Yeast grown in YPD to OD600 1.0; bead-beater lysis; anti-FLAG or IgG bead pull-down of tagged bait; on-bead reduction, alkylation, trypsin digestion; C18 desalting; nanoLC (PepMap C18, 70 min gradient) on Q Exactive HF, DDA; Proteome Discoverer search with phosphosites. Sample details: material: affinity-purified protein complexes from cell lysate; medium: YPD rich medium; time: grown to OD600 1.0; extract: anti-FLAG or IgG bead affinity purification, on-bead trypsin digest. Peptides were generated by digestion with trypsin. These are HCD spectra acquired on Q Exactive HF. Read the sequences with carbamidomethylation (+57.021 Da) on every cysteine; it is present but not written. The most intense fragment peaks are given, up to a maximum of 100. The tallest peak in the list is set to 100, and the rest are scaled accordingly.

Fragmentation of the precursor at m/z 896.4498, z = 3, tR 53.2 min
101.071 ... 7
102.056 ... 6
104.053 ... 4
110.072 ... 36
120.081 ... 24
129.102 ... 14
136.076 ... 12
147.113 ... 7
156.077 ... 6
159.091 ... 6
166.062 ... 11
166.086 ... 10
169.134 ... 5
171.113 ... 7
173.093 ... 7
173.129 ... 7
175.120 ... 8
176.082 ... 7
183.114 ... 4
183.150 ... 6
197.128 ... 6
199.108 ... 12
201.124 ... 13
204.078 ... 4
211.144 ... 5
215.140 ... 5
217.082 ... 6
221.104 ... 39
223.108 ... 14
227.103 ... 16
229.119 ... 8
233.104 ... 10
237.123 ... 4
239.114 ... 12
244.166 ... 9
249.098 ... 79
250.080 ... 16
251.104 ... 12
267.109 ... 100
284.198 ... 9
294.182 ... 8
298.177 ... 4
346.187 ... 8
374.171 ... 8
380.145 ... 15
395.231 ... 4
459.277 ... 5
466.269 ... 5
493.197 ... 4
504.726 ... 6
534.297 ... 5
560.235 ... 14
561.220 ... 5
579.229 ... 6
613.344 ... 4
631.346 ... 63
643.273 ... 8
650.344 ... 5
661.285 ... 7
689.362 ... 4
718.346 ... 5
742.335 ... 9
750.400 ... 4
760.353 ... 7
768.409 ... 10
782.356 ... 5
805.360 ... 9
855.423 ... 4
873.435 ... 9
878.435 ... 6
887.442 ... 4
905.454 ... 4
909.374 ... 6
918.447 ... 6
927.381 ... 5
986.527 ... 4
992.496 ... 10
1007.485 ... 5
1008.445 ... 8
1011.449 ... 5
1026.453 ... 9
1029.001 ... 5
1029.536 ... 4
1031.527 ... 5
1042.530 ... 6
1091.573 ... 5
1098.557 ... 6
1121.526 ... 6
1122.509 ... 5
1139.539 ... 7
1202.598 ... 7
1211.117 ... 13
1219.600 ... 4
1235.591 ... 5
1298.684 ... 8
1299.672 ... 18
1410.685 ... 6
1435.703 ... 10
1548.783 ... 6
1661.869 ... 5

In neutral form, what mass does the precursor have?
2686.328 Da, obtained as 3 × (m/z − 1.00728).

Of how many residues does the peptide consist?
Number of residues: 24.

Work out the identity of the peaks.
m/z 101.071: imm. Q
m/z 102.056: a(1)+
m/z 110.072: imm. H
m/z 120.081: imm. F
m/z 166.086: y(1)+
m/z 169.134: internal PV-CO
m/z 173.093: internal TA
m/z 173.129: internal TV-CO
m/z 183.114: internal TV-H2O
m/z 197.128: internal PV
m/z 199.108: internal PE-CO
m/z 201.124: internal TV
m/z 217.082: internal SE
m/z 227.103: internal PE
m/z 237.123: y(2)+
m/z 239.114: a(2)+
m/z 249.098: b(2)-H2O+
m/z 267.109: b(2)+
m/z 294.182: internal PPV
m/z 298.177: internal PVT
m/z 374.171: internal PEF
m/z 395.231: internal PPVT
m/z 466.269: internal PPVTA
m/z 493.197: b(4)+
m/z 504.726: b(9)-H2O++
m/z 534.297: y(5)+
m/z 560.235: internal PEFGE
m/z 613.344: y(6)-H2O+
m/z 631.346: y(6)+
m/z 661.285: internal PEFGET
m/z 718.346: y(13)++
m/z 750.400: y(7)-H2O+
m/z 768.409: y(7)+
m/z 887.442: y(8)-H2O+
m/z 905.454: y(8)+
m/z 909.374: b(8)-H2O+
m/z 927.381: b(8)+
m/z 992.496: y(9)+
m/z 1008.445: b(9)-H2O+
m/z 1026.453: b(9)+
m/z 1029.001: b(18)++
m/z 1091.573: y(10)+
m/z 1121.526: b(10)-H2O+
m/z 1139.539: b(10)+
m/z 1202.598: y(11)-NH3+
m/z 1211.117: y(22)++
m/z 1219.600: y(11)+
m/z 1435.703: y(13)+
m/z 1548.783: y(14)+
m/z 1661.869: y(15)+

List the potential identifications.
EHPEFGETVLLSEQVSHHPPVTAF
How sure: fairly high

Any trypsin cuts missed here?
No site was missed.

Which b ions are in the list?
b2, b4, b8, b9, b10 and b18.